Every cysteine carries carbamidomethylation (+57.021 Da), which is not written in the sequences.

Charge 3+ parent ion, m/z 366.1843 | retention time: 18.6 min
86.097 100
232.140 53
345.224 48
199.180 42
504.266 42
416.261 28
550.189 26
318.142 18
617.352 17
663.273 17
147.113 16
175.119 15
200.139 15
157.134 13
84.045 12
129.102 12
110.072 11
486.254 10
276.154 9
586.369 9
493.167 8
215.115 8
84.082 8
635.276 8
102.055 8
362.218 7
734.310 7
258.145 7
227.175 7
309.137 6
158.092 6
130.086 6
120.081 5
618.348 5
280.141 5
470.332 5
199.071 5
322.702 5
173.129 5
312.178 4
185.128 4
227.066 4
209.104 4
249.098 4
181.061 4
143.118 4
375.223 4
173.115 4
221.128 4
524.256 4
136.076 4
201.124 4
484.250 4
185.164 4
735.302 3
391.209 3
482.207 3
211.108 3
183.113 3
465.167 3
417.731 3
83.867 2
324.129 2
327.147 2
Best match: EDEHGLALGR
Match probability: 0.99
Calculated mass: 1095.5309 Da | Cleavages seen: 7 of 9 | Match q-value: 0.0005 | Protein: Uncharacterized protein (PSYICH_LOCUS665, A0A9P0CKB1) | Protein positions: 78-87 | Protein's organism: Psylliodes chrysocephalus | Order not fixed by the main ion series: D2-E3, G5-L6
Annotated peaks:
mz,ion
84.045,immonium E-H2O
86.097,immonium L/I
102.055,a1
110.072,immonium H
157.134,LA-CO internal
158.092,y1-NH3
173.115,y3++
175.119,y1
185.128,LA internal
215.115,y2-NH3
227.066,b2-H2O
232.140,y2
324.129,EHG internal
345.224,y3
362.218,y7++
416.261,y4
417.731,y8-H2O++
484.250,y9++
493.167,b4-H2O
550.189,b5-H2O
586.369,y6
663.273,b6-H2O
734.310,b7-H2O

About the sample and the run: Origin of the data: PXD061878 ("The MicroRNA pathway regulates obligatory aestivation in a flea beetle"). Organism of origin: Psylliodes chrysocephalus. The sample: material: whole body, adult females (pool of 4). Enzymatic digestion was performed using trypsin. The mass spectrometer used was Q Exactive, with HCD as the fragmentation method.